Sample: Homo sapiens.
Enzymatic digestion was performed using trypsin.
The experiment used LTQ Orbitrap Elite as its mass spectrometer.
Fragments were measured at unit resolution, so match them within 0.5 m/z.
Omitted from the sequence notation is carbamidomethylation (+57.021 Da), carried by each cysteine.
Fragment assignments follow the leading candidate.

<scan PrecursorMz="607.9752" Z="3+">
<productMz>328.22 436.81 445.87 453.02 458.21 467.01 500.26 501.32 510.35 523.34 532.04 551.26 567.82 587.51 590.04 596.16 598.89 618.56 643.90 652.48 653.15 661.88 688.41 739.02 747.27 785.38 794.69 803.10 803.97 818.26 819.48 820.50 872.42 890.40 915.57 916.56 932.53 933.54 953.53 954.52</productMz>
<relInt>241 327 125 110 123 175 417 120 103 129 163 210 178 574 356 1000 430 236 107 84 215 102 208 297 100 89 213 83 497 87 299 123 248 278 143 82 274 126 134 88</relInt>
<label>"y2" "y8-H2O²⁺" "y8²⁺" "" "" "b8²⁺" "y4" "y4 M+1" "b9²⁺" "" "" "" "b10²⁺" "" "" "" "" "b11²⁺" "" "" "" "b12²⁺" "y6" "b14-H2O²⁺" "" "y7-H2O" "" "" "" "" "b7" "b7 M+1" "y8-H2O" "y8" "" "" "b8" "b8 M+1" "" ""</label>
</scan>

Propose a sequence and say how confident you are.
TDLEK(+4.03)DIISDTSGDFR(+6.02) 0.99

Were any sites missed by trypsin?
No missed cleavages.